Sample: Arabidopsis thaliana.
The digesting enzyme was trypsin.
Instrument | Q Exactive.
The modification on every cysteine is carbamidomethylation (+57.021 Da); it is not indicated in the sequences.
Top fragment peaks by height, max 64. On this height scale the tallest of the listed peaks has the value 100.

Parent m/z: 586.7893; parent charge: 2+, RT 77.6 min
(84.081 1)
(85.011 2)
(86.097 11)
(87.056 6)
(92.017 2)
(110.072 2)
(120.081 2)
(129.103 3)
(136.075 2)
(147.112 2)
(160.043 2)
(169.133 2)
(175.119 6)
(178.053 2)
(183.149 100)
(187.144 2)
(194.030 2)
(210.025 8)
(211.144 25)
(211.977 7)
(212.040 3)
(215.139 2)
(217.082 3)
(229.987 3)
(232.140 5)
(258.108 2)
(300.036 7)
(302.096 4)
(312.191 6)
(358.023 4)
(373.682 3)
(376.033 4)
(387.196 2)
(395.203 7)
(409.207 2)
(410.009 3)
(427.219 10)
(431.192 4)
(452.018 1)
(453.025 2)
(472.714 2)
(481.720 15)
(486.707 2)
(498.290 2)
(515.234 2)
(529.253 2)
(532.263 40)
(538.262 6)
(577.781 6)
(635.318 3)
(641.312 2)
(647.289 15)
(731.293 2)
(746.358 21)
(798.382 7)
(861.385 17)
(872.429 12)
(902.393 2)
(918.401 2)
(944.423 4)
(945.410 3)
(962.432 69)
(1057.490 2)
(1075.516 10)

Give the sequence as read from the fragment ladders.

With m/z 586.7893 and charge 2+, the precursor has a neutral mass of 1171.564 Da.

y series (read from the C-terminus; start 19.018, water plus a proton):
y1 175.119: +156.101 = R
y2 232.140: +57.021 = G
y3 395.203: +163.063 = Y
y4 532.263: +137.060 = H
y5 647.289: +115.026 = D
y6 746.358: +99.069 = V
y7 861.385: +115.027 = D
y8 962.432: +101.047 = T
y9 1075.516: +113.084 = L/I
From the final y ion to the full peptide (MH+): 97.06 = P

The b ladder begins at 1.007 (a proton) and is read from the N-terminus:
b2 211.144: +210.137 = maybe L/I + P; order not shown
b3 312.191: +101.047 = T
b4 427.219: +115.028 = D
b6 641.312: +214.093 = maybe D + V; order not shown

PITDVDHYGR, calculated mass 1171.562 Da, is the peptide that was matched. Caveat: nothing in these steps tells L from I.

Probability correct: 99%
Peak identities: 183.149 is a(2), 962.432 is y(8), 532.263 is y(4), 211.144 is b(2), 746.358 is y(6), 861.385 is y(7), 647.289 is y(5), 481.720 is y(8)(2+), 86.097 is imm(L/I), 1075.516 is y(9), 427.219 is b(4), 395.203 is y(3), 175.119 is y(1), 577.781 is prec-H2O(2+), 312.191 is b(3), 538.262 is y(9)(2+), 232.140 is y(2), 944.423 is y(8)-H2O, 431.192 is y(7)(2+), 373.682 is y(6)(2+), 945.410 is y(8)-NH3, 217.082 is int(TD), 136.075 is imm(Y), 215.139 is int(IT), 515.234 is y(4)-NH3, 641.312 is b(6), 409.207 is b(4)-H2O, 529.253 is y(9)-H2O(2+), 472.714 is y(8)-H2O(2+), 110.072 is imm(H), 187.144 is int(IT-CO)